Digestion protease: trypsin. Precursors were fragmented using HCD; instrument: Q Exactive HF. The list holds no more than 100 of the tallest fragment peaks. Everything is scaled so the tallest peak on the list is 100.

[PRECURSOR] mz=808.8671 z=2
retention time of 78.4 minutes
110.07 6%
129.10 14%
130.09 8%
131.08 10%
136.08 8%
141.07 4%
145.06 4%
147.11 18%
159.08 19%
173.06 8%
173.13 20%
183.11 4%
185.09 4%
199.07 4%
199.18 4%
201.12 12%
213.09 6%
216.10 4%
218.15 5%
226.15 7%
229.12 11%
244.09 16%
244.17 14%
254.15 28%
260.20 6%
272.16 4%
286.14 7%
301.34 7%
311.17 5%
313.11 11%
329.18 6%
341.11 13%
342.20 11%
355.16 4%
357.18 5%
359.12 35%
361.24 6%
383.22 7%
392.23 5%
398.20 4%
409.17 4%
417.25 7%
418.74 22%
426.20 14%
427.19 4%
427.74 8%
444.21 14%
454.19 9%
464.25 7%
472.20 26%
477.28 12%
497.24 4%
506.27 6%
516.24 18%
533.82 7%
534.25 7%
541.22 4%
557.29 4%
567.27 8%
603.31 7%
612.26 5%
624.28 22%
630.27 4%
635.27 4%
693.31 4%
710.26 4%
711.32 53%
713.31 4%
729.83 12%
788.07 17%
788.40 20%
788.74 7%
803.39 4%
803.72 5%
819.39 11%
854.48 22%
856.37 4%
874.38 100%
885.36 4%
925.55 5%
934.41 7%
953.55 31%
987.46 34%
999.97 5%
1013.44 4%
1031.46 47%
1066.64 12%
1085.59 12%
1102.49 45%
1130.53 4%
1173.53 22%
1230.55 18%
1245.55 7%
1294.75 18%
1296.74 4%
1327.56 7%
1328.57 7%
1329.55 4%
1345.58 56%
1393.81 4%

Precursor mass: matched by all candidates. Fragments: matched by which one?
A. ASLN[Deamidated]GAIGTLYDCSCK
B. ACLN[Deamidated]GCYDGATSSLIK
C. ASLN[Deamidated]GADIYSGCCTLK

ASLN[Deamidated]GADIYSGCCTLK, labeled C.

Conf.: confident
Ions assigned:
129.10 y1-H2O+
130.09 y1-NH3+
131.08 a2+
136.08 immonium Y
141.07 b2-H2O+
145.06 int(SG)
147.11 y1+
159.08 b2+
173.06 int(N[Deamidated]G)
173.13 int(SL-CO)
183.11 int(SL-H2O)
201.12 int(SL)
229.12 int(LN[Deamidated])
244.09 int(N[Deamidated]GA)
244.17 a3+
254.15 b3-H2O+
260.20 y2+
272.16 b3+
286.14 int(LN[Deamidated]G)
357.18 int(LN[Deamidated]GA)
359.12 int(N[Deamidated]GAD)
361.24 y3+
426.20 b5-H2O+
444.21 b5+
464.25 y4+
497.24 b6-H2O+
567.27 y5+
612.26 b7-H2O+
624.28 y6+
630.27 b7+
693.31 y7-H2O+
711.32 y7+
729.83 y14++
856.37 y8-H2O+
874.38 y8+
987.46 y9+
1102.49 y10+
1173.53 y11+
1230.55 y12+
1327.56 y13-H2O+
1328.57 y13-H2O+ 13C
1345.58 y13+